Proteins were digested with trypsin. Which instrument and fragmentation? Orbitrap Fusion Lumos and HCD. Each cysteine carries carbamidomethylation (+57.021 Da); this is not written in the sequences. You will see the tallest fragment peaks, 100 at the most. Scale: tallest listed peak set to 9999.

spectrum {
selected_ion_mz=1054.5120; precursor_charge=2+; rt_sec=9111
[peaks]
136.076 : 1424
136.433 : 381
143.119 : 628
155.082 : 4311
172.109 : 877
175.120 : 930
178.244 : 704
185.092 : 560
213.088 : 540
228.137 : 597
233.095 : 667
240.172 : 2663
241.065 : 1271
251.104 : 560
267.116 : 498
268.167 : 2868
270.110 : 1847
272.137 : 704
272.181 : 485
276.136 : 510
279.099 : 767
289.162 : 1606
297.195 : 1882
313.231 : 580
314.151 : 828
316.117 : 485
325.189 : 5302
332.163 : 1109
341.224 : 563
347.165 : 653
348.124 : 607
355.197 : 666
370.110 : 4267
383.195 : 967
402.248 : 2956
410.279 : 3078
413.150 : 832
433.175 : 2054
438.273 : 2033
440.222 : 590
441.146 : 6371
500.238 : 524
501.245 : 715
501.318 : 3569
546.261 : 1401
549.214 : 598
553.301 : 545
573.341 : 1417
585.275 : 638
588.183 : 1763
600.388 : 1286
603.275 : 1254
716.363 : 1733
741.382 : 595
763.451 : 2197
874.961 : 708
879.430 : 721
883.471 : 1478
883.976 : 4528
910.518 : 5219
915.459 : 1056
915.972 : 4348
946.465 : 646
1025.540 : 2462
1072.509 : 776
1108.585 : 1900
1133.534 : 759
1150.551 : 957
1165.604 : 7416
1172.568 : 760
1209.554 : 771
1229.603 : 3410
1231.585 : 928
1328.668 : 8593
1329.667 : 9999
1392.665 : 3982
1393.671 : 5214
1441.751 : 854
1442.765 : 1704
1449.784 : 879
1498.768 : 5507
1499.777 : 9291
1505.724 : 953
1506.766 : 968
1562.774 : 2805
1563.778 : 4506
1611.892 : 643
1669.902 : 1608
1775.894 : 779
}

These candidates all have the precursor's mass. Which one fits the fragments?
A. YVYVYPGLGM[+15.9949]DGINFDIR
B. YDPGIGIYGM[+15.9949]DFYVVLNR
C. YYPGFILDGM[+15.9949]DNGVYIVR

Answer: B
How many b and y ions does each candidate match? 1 for A, 19 for B and 1 for C.

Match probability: 99%
Fragment ions: 175.120 y1 +R | 289.162 y2 +N | 402.248 y3 +L | 501.318 y4 +V | 600.388 y5 +V | 763.451 y6 +Y | 910.518 y7 +F | 1025.540 y8 +D | 1172.568 y9 +M[+15.9949] | 1229.603 y10 +G | 1392.665 y11 +Y | 1562.774 y13 +GI | 915.459 y16²⁺ +PGI | 279.099 b2 +YD | 433.175 b4 +PG | 546.261 b5 +I | 603.275 b6 +G | 716.363 b7 +I | 879.430 b8 +Y | 272.137 y2-NH3 | 1108.585 y9-CH4SO | 1165.604 y10-CH4SO | 1328.668 y11-CH4SO | 1441.751 y12-CH4SO | 1498.768 y13-CH4SO | 883.471 y16-CH4SO²⁺ | 585.275 b6-H2O | 251.104 a2 | 228.137 int(GIG) | 268.167 int(PGI) | 270.110 int(DPG) | 325.189 int(PGIG) | 383.195 int(DPGI) | 438.273 int(PGIGI) | 136.076 immonium Y | 1329.667 y11-CH4SO+i | 1393.671 y11+i | 1499.777 y13-CH4SO+i | 1563.778 y13+i